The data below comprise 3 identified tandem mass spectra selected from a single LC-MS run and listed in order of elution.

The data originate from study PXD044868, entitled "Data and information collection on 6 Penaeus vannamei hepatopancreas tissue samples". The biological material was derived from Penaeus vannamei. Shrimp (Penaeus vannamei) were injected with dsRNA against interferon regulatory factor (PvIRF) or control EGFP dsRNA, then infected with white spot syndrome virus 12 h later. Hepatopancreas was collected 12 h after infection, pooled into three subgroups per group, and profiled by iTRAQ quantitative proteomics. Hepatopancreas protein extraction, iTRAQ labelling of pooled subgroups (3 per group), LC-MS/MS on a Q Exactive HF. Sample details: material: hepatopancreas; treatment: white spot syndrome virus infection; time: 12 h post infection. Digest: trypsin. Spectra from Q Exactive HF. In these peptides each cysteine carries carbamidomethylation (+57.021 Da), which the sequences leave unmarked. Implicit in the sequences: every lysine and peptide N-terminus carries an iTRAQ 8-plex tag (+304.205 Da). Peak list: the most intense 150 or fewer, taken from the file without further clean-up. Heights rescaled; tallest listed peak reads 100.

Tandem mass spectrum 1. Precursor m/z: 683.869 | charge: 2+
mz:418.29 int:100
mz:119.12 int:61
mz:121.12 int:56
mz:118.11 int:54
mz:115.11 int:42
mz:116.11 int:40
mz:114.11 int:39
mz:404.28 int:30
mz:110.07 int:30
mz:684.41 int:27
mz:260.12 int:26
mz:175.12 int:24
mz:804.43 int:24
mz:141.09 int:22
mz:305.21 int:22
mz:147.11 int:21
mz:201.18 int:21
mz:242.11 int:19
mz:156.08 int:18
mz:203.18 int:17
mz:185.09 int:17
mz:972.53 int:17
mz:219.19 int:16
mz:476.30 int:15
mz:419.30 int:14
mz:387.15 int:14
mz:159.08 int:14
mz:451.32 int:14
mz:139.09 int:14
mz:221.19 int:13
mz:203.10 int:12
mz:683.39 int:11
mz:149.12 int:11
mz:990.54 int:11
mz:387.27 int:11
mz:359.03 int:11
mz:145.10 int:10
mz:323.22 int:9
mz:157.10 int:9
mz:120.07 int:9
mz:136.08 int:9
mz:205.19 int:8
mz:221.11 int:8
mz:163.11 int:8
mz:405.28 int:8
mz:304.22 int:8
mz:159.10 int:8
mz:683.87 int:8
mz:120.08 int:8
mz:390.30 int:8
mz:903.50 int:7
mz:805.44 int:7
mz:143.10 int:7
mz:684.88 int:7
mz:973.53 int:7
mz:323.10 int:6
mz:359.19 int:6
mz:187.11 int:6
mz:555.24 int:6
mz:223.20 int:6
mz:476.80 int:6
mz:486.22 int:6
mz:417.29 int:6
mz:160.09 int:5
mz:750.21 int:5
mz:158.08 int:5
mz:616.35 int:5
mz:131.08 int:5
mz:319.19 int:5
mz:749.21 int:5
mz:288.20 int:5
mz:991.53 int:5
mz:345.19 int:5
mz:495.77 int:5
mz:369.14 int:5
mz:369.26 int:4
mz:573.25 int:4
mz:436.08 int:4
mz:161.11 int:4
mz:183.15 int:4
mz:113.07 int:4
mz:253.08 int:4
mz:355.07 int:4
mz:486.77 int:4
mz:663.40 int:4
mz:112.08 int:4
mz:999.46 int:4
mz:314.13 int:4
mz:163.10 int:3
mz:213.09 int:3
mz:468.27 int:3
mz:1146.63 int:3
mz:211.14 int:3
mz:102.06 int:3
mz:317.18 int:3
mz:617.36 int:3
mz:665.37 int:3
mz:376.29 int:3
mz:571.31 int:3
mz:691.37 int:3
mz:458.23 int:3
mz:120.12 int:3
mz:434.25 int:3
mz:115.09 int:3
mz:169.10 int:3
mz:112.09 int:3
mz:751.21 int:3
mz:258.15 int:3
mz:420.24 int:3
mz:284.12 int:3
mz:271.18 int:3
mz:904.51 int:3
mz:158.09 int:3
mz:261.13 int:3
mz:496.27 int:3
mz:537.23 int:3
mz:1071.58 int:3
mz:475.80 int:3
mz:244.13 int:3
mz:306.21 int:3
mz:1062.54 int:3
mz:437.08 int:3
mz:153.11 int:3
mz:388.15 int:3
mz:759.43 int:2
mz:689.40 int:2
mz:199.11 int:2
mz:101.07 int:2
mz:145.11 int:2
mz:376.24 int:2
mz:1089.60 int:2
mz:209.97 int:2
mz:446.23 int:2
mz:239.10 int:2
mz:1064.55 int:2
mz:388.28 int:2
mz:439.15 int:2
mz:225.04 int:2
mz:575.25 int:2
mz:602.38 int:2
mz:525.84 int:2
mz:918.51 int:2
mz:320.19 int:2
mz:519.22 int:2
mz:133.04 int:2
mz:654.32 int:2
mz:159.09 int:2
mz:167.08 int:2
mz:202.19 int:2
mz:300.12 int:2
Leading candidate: LPSSDVSVGTT (confidence 0.99)
Formula: C51[13C]7H99N14[15N]O22
Neutral mass: 1365.723 Da
Fragment ions: 418.29 b1, 119.12 reporter ion, 121.12 reporter ion, 118.11 reporter ion, 115.11 reporter ion, 116.11 reporter ion, 114.11 reporter ion, 260.12 y3-H2O, 804.43 b5, 972.53 b7-H2O, 419.30 b1 M+1, 387.15 PSSD internal, 203.10 y2-H2O, 990.54 b7, 221.11 y2, 683.87 precursor^2, 390.30 a1, 903.50 b6, 805.44 b5 M+1, 973.53 b7-H2O M+1, 359.19 y4-H2O, 486.22 PSSDV internal, 573.25 PSSDVS internal, 1146.63 b9, 102.06 y1-H2O, 120.12 reporter ion, 904.51 b6 M+1, 261.13 y3-H2O M+1, 1071.58 b8-H2O, 388.15 PSSD internal M+1, 689.40 b4, 1089.60 b8, 446.23 y5-H2O, 602.38 b3

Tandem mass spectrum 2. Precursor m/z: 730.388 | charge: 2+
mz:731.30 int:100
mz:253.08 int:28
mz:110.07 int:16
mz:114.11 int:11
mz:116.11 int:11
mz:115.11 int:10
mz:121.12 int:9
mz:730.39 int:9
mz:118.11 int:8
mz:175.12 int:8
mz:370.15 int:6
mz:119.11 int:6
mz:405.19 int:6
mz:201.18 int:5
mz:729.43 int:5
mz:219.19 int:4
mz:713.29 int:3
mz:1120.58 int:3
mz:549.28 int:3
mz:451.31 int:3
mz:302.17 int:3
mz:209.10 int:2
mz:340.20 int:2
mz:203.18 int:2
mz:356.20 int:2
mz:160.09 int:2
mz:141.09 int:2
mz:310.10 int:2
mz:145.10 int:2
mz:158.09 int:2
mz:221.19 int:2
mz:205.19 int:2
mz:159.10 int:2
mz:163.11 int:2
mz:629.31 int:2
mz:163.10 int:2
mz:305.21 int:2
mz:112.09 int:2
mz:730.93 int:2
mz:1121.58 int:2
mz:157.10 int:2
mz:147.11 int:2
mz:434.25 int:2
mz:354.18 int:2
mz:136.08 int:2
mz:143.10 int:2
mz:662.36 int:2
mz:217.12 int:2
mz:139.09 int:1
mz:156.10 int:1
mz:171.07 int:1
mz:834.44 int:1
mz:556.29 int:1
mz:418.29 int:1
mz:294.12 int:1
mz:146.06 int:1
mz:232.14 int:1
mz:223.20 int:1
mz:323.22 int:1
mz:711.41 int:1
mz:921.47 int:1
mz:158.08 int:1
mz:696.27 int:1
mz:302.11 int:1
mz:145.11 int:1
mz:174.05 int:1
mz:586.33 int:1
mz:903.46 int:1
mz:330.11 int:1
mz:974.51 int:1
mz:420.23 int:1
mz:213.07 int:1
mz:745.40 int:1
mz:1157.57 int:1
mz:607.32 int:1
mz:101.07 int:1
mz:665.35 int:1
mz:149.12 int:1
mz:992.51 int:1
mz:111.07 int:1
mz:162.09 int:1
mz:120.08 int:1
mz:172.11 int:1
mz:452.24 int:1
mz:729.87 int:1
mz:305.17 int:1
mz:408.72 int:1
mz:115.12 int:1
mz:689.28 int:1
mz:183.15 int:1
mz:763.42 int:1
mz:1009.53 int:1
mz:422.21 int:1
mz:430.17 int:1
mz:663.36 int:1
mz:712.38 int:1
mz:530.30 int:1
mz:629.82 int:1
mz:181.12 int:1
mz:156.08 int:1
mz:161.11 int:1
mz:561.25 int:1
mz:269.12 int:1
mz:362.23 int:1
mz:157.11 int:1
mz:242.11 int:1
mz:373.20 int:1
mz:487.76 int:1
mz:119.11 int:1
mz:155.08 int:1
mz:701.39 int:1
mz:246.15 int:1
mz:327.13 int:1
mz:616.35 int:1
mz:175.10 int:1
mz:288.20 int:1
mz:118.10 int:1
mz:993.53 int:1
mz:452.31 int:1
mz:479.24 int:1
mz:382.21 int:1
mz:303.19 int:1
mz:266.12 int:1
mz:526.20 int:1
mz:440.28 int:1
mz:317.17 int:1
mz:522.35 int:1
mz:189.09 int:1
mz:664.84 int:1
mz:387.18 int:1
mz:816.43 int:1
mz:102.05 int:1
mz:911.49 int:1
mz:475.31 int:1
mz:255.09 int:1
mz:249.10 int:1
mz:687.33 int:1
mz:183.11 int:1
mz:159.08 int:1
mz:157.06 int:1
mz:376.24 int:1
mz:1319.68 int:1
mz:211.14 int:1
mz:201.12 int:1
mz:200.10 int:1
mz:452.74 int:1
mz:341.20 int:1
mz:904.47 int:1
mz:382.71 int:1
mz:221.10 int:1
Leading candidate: EDITASAQHAL (confidence 0.90)
Formula: C55[13C]7H102N17[15N]O22
Neutral mass: 1458.761 Da
Fragment ions: 110.07 immonium H, 114.11 reporter ion, 116.11 reporter ion, 115.11 reporter ion, 121.12 reporter ion, 118.11 reporter ion, 119.11 reporter ion, 1120.58 b8, 549.28 b2, 340.20 y3, 629.31 b9^2, 305.21 cleaved tag, 1121.58 b8 M+1, 434.25 b1, 662.36 b3, 834.44 b5, 921.47 b6, 903.46 b6-H2O, 974.51 b7-H2O, 745.40 b4-H2O, 101.07 immonium Q, 992.51 b7, 111.07 immonium H M+1, 115.12 reporter ion, 763.42 b4, 663.36 b3 M+1, 119.11 reporter ion, 118.10 reporter ion, 664.84 b10^2, 816.43 b5-H2O, 102.05 immonium E, 911.49 y9, 341.20 y3 M+1, 904.47 b6-H2O M+1

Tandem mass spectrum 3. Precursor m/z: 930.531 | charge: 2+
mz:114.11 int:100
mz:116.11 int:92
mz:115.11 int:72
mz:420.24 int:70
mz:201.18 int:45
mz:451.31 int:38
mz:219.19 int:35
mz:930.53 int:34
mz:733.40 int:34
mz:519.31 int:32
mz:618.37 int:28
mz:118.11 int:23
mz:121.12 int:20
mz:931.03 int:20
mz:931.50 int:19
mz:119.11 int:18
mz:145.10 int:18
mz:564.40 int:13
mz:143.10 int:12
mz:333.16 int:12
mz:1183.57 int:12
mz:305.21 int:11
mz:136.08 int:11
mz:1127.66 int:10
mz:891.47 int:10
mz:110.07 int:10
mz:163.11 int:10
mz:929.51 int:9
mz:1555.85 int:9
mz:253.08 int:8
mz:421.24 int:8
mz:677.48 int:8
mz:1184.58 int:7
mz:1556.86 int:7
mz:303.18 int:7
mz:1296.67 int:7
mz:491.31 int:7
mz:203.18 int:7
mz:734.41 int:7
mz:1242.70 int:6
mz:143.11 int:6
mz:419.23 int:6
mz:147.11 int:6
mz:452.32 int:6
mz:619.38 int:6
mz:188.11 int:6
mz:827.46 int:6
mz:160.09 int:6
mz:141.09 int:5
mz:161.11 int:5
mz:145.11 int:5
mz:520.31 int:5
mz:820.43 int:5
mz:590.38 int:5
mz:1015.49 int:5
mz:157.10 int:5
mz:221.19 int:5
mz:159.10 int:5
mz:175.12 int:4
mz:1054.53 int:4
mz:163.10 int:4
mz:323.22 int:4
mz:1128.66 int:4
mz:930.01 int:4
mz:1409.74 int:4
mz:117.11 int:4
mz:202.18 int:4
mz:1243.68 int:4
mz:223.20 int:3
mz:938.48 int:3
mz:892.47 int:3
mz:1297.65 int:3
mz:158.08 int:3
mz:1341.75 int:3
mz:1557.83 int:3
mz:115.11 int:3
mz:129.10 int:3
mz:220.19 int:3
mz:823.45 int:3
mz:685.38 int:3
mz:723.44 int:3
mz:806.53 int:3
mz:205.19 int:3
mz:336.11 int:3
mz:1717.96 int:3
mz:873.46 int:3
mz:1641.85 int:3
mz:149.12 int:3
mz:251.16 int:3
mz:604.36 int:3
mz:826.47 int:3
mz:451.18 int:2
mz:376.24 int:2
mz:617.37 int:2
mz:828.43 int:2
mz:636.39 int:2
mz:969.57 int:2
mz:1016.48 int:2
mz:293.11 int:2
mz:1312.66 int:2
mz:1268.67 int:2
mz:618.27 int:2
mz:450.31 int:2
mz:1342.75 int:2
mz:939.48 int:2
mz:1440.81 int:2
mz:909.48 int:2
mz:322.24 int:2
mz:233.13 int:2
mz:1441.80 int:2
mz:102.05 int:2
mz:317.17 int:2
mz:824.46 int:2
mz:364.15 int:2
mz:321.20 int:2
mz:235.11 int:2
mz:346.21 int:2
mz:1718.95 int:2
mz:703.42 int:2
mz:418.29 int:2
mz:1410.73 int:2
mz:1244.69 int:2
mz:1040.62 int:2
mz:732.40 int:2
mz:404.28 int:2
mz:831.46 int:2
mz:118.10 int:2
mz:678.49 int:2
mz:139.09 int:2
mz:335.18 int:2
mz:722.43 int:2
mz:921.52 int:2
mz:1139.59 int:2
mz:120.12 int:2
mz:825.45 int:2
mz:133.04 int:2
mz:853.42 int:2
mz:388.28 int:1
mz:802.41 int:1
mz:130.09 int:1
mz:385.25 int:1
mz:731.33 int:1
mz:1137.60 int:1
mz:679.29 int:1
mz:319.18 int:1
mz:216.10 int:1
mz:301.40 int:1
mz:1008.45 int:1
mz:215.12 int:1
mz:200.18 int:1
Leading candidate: DVVN[Deamidated]SAYEIIK (confidence 0.99)
Formula: C70[13C]14H138N18[15N]2O26
Neutral mass: 1859.047 Da
Fragment ions: 114.11 reporter ion, 116.11 reporter ion, 115.11 reporter ion, 420.24 b1, 451.31 y1, 930.53 precursor^2, 733.40 b4, 519.31 b2, 618.37 b3, 118.11 reporter ion, 121.12 reporter ion, 931.03 precursor^2 M+1, 119.11 reporter ion, 564.40 y2, 1183.57 b8, 305.21 cleaved tag, 136.08 immonium Y, 1127.66 y7, 891.47 b6, 421.24 b1 M+1, 677.48 y3, 1184.58 b8 M+1, 1296.67 b9, 491.31 a2, 734.41 b4 M+1, 452.32 y1 M+1, 619.38 b3 M+1, 520.31 b2 M+1, 820.43 b5, 590.38 a3, 1054.53 b7, 1128.66 y7 M+1, 1409.74 b10, 117.11 reporter ion, 892.47 b6 M+1, 1341.75 y9, 115.11 reporter ion, 806.53 y4, 873.46 b6-H2O, 451.18 SAYE internal, 293.11 YE internal, 1268.67 a9, 1342.75 y9 M+1, 1440.81 y10, 102.05 immonium E, 364.15 AYE internal, 235.11 AY internal, 1040.62 y6, 118.10 reporter ion, 678.49 y3 M+1, 921.52 precursor-H2O^2, 120.12 reporter ion